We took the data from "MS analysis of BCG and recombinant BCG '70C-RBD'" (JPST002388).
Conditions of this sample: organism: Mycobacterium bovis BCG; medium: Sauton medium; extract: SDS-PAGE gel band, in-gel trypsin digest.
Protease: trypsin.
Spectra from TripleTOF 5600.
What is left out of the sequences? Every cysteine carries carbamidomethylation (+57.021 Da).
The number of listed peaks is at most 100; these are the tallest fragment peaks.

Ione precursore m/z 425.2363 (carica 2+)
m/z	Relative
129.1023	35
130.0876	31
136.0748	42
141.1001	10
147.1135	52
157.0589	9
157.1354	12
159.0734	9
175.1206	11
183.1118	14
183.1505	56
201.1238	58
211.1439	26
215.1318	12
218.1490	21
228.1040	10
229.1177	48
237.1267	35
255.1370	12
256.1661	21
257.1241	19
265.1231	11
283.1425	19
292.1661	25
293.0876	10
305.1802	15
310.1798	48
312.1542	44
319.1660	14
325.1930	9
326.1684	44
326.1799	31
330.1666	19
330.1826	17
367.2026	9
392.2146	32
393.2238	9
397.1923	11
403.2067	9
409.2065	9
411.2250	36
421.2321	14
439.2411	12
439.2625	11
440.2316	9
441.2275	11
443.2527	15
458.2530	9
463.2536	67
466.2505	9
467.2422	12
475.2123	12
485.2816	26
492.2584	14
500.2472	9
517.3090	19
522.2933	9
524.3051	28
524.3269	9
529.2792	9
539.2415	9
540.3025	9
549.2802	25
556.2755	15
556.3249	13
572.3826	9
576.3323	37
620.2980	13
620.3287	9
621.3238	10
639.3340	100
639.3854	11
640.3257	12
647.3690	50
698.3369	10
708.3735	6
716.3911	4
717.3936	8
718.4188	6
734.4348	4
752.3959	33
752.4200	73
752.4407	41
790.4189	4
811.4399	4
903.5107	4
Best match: PLDLTYK, 0.99
Calculated monoisotopic mass: 848.4644 Da | Bonds covered: 6 of 6 | Observed mass: 848.458 Da | Residues whose order the peaks leave open: none
Assigned peaks: 639.33 = y5 | 752.42 = y6 | 183.15 = a2 | 147.11 = y1 | 310.18 = y2 | 312.15 = int. DLT-H2O | 326.17 = b3 | 136.07 = immonium Y | 411.23 = y3 | 129.10 = y1-H2O | 130.09 = y1-NH3 | 524.31 = y4 | 211.14 = b2 | 292.17 = y2-H2O | 330.17 = int. DLT | 443.25 = int. LDLT | 439.26 = b4 | 621.32 = y5-H2O | 522.29 = b5-H2O | 540.30 = b5